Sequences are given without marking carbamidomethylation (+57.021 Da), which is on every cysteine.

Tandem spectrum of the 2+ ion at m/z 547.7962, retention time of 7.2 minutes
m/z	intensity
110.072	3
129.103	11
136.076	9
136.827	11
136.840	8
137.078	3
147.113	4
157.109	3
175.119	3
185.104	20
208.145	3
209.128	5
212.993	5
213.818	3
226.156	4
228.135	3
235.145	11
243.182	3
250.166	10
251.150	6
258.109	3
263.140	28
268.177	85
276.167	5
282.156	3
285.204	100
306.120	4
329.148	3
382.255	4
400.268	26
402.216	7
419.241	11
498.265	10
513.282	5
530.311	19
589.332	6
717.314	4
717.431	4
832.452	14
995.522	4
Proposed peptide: VYDKVQSGAK
Conf.: very strong
Chemical formula: C48H79N13O16
Bond coverage: 5 of 9
Source protein: Long-chain-fatty-acid--CoA ligase 5 isoform X1 (acsl5, A0AC58GVC4)
Protein's organism: Danio rerio
Measured neutral mass: 1093.578 Da
Marked peaks:
129.103: y1-18
136.076: Imm-Y
147.113: y1
235.145: a2
263.140: b2
498.265: y9(2+)
589.332: y6
717.431: y7
832.452: y8
995.522: y9

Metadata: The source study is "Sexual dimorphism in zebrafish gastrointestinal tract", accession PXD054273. The sample analysed here came from Danio rerio. The protease used was trypsin. Instrument: Q Exactive HF (fragmentation by HCD).